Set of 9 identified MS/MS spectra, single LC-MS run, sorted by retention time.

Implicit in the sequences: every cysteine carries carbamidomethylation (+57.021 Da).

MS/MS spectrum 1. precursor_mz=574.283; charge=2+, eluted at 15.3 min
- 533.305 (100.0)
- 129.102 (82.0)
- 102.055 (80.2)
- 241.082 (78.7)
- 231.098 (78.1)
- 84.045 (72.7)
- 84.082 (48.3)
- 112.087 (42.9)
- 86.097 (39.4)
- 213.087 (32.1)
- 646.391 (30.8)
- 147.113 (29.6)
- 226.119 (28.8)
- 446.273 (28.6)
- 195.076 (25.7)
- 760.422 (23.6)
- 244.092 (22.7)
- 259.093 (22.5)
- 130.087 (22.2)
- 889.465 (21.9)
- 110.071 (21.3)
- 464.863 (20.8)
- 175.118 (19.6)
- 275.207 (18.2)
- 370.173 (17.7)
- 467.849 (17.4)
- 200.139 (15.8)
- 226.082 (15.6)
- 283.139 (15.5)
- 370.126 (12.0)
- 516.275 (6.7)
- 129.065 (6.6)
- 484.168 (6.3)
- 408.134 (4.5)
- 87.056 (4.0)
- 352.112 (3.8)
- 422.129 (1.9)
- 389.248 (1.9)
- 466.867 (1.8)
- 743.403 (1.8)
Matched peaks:
533.31: y5
129.10: y1-H2O
102.06: a1
241.08: b2-H2O
231.10: a2
84.05: immonium E-H2O
84.08: immonium K-NH3
86.10: immonium L/I
646.39: y6
147.11: y1
446.27: y4
760.42: y7
244.09: EN internal
259.09: b2
130.09: y1-NH3
889.47: y8
275.21: y2
226.08: EN-H2O internal
370.13: b3-H2O
516.28: y5-NH3
484.17: b4-H2O
87.06: immonium N
389.25: y3
743.40: y7-NH3
Sequences that fit: {"EEENISGNKK": 0.99}
Protein match: Auxin transporter-like protein 3 (LAX3, Q9CA25)

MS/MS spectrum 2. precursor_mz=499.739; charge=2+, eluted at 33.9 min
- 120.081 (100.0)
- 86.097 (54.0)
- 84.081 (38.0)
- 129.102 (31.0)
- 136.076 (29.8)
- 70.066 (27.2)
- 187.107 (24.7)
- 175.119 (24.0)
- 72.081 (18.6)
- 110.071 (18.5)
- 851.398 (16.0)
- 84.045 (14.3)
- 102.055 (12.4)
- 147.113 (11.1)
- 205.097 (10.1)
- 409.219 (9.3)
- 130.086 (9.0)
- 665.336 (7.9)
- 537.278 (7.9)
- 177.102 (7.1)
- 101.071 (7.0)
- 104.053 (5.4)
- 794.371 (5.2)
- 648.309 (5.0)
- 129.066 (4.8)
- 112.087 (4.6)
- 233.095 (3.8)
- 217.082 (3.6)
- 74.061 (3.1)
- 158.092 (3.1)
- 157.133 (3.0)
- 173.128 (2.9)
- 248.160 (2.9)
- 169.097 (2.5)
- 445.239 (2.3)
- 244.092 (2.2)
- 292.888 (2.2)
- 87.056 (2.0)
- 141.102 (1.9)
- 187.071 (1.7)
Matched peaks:
120.08: immonium F
175.12: y1
851.40: y7
84.05: immonium E-H2O
102.06: immonium E
205.10: b2
409.22: y3
665.34: y5
537.28: y4
177.10: a2
101.07: immonium Q
648.31: y5-NH3
112.09: immonium R-NH3
158.09: y1-NH3
Sequences that fit: {"FGEQQSFR": 0.99}

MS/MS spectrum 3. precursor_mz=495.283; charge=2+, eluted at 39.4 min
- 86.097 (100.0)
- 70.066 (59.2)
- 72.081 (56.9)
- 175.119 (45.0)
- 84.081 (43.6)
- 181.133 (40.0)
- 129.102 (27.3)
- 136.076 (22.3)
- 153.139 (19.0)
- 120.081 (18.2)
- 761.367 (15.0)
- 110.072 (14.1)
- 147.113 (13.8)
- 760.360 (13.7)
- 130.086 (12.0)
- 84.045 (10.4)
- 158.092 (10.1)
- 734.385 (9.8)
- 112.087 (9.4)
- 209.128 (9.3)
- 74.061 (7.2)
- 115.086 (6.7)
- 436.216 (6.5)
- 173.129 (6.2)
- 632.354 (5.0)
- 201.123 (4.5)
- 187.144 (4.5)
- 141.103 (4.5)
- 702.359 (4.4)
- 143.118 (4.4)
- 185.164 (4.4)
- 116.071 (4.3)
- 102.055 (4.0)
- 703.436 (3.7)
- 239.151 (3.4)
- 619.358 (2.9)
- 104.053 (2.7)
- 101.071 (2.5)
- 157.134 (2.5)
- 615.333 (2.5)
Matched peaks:
86.10: immonium L/I
72.08: immonium V
175.12: y1
158.09: y1-NH3
734.39: y6
112.09: immonium R-NH3
702.36: b6
239.15: b2-NH3
619.36: y5
104.05: immonium M
615.33: b5
Sequences that fit: {"VRDMISLR": 0.99}
Protein match: Glycerol-3-phosphate acyltransferase 9 (GPAT9, Q8GWG0)

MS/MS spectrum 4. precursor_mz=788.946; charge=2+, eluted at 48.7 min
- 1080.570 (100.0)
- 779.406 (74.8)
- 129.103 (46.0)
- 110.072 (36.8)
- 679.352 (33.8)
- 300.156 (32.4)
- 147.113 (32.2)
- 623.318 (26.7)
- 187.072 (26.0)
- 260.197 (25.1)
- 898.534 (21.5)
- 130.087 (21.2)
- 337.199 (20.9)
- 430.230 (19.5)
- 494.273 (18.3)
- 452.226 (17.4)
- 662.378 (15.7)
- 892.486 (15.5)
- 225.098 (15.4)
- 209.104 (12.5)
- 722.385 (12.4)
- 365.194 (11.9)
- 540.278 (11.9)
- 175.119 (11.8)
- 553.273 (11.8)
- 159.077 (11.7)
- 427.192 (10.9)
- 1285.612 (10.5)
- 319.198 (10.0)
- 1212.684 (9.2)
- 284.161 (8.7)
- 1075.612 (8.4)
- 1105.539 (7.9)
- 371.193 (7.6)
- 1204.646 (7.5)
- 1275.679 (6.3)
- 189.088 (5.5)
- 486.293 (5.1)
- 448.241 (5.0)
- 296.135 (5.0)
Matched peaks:
129.10: a2
110.07: immonium H
679.35: b7
147.11: y1
260.20: y2
898.53: y8
130.09: y1-NH3
337.20: a4
452.23: b5
365.19: b4
540.28: PTNNL internal
553.27: b11++
427.19: NPTN internal
1105.54: b11
296.14: AHS internal
Sequences that fit: {"GVAHSLNPTNNLVLK": 0.90}
Likely co-fragmented peptide: DALAEGDKITLETAK/2 at m/z 787.92, with b2 187.07, b3 300.16, y3 319.20, b4 371.19, y4 448.24, y11 1204.65, y12 1275.68

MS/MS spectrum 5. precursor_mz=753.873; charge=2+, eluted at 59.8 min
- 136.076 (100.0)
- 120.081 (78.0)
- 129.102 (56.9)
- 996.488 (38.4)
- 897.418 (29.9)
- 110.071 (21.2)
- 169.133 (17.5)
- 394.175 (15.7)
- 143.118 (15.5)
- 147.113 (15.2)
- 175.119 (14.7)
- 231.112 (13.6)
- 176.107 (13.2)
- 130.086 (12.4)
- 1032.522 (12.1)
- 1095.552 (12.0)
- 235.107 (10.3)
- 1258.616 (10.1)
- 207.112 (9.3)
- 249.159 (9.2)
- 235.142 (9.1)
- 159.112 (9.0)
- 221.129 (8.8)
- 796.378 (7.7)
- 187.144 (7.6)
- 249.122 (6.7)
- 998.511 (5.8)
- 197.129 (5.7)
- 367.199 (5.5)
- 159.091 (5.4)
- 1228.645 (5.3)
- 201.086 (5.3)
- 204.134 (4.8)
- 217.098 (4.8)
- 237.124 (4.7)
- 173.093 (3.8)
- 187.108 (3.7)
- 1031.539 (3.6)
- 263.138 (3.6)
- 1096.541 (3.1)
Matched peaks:
136.08: immonium Y
120.08: immonium F
996.49: y8
897.42: y7
394.18: b3-H2O
175.12: y1
231.11: b2-H2O
1095.55: y9
1258.62: y10
235.14: YV-CO internal
221.13: a2
796.38: y6
249.12: b2
263.14: YV internal
Sequences that fit: {"FTYVVTCQIYGR": 0.99}

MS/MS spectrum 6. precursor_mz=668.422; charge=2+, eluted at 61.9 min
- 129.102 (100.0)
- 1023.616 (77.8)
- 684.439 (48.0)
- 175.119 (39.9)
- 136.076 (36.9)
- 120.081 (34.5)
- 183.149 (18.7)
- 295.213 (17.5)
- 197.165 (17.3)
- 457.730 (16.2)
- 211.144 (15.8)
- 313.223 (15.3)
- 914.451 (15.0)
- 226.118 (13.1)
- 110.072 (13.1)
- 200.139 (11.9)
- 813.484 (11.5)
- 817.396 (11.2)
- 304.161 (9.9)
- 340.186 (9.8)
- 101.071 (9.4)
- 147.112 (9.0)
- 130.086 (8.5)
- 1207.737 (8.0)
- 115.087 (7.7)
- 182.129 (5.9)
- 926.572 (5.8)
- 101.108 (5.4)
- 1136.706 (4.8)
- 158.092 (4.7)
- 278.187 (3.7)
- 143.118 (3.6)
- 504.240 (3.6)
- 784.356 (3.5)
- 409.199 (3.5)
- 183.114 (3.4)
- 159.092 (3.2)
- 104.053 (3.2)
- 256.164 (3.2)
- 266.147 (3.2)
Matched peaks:
1023.62: y9
684.44: y6
175.12: y1
183.15: LP-CO internal
295.21: b3-H2O
211.14: LP internal
313.22: b3
200.14: b2
813.48: y7
340.19: PLE internal
1207.74: y11
182.13: b2-H2O
926.57: y8
101.11: a1
1136.71: y10
158.09: y1-NH3
183.11: b2-NH3
Sequences that fit: {"KALPLEPSVLLR": 0.99}

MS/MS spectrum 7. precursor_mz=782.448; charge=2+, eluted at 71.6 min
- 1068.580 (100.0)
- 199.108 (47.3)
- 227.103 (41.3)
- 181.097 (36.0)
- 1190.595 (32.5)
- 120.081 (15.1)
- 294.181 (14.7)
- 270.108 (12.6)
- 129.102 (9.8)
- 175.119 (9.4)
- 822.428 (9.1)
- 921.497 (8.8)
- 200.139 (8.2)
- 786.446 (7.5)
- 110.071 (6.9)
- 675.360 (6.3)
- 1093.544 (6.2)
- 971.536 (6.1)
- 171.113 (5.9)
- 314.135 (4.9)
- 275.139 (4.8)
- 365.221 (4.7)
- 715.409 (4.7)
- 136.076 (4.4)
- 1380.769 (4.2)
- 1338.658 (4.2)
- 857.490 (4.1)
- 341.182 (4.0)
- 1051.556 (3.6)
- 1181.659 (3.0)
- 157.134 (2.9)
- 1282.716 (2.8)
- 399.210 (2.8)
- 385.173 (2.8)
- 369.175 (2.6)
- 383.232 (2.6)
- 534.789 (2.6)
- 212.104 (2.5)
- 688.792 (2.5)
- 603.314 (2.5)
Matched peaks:
1068.58: y10
175.12: y1
786.45: y7
971.54: y9
365.22: b4-H2O
715.41: y6
857.49: y8
1051.56: y10-NH3
1181.66: y11
157.13: a2
1282.72: y12
383.23: b4
534.79: y10++
Sequences that fit: {"ALPTLPNAALNIAER": 0.99}

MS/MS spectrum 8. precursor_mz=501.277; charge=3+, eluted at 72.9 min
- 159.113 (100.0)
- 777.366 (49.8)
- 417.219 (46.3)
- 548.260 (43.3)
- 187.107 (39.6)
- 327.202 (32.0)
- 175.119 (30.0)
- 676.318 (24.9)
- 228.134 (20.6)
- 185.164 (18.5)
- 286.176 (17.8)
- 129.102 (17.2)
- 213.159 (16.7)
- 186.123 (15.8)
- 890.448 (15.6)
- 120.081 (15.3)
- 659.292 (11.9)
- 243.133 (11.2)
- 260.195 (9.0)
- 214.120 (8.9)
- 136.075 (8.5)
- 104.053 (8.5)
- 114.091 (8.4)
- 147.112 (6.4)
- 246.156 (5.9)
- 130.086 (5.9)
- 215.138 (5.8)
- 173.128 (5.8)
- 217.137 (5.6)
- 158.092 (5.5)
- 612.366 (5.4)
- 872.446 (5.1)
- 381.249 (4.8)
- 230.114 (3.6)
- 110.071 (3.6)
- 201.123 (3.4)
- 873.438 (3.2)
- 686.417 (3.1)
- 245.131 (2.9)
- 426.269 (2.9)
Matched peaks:
159.11: a2
777.37: y7
417.22: y4
548.26: y5
187.11: b2
327.20: VLN internal
175.12: y1
676.32: y6
228.13: LN internal
185.16: VL-CO internal
286.18: b3
213.16: VL internal
186.12: NV-CO internal
890.45: y8
659.29: y6-NH3
214.12: NV internal
104.05: immonium M
246.16: y2
215.14: LT internal
158.09: y1-NH3
612.37: b6
872.45: y8-H2O
381.25: b4-H2O
230.11: TQ internal
426.27: VVLN internal
Sequences that fit: {"SVVLNVLTQMGNAR": 0.99}

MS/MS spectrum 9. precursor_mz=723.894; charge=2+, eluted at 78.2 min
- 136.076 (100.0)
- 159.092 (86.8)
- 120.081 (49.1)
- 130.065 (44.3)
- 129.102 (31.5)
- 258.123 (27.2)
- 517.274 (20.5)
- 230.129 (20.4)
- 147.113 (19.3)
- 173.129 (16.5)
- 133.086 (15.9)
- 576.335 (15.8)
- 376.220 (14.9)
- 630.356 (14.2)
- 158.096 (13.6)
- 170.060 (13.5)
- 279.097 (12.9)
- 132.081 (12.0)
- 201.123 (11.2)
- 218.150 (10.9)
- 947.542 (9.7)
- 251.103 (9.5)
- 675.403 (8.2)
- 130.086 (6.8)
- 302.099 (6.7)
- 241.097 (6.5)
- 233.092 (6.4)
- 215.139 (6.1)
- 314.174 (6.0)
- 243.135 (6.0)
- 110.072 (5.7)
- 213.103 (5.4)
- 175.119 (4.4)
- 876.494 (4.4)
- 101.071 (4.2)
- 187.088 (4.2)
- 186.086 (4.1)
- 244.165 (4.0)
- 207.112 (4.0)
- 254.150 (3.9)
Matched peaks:
159.09: immonium W
120.08: immonium F
129.10: y1-H2O
258.12: b2
517.27: y5
230.13: a2
147.11: y1
630.36: y6
130.09: y1-NH3
314.17: ALE internal
876.49: y8
101.07: immonium Q
Sequences that fit: {"WALEAFVIGNAQK": 0.98}

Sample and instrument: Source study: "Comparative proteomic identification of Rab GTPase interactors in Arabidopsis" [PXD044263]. Sample species: Arabidopsis thaliana. Sample details: strain: Col-0; material: roots; treatment: naphthyl acetic acid; dose: 5 µM; time: 3 days after treatment (17 days growth); medium: 0.3x Murashige and Skoog, 1% sucrose, liquid; extract: anti-GFP co-immunoprecipitation of crosslinked microsomes. Protease: trypsin. Acquisition instrument: Q Exactive.